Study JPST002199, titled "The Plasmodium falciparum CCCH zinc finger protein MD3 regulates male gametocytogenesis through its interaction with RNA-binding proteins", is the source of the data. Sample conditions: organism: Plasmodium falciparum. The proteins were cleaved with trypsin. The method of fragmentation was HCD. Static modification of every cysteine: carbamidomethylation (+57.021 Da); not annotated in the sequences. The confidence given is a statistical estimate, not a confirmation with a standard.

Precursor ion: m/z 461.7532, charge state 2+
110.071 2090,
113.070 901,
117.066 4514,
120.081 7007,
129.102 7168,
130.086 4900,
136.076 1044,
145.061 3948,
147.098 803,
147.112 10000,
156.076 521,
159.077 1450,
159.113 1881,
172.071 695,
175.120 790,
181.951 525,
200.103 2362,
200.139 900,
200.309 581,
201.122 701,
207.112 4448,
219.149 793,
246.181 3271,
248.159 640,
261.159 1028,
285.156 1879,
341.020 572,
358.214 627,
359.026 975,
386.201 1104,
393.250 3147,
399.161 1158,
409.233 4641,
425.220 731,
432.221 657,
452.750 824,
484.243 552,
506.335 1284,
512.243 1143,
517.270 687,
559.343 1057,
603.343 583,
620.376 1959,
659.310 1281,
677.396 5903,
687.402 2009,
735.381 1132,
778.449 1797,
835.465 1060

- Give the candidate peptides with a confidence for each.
  SGTGNIFVK (confidence 0.99)

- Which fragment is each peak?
  - 147.11: y1+
- 129.10: y1-H2O+
- 120.08: F immonium
- 677.40: y6+
- 130.09: y1-NH3+
- 409.23: y8-H2O++
- 117.07: a2+
- 145.06: b2+
- 246.18: y2+
- 393.25: y3+
- 620.38: y5+
- 285.16: int(GNI)
- 778.45: y7+
- 159.08: int(GT)
- 506.34: y4+
- 659.31: b7-H2O+
- 399.16: b5-H2O+
- 512.24: b6-H2O+
- 386.20: int(TGNI)
- 835.47: y8+
- 261.16: int(IF)
- 452.75: prec-H2O++
- 172.07: int(GN)
- 432.22: int(GNIF)
- 603.34: y5-NH3+

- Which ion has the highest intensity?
  What appears at m/z 147.112 is y1+, namely the last residue (K), charge 1+.

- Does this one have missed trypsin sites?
  No missed cleavages.

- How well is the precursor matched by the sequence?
  Against the calculated m/z of 461.7533, the error is -0.1 ppm.

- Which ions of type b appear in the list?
  b2.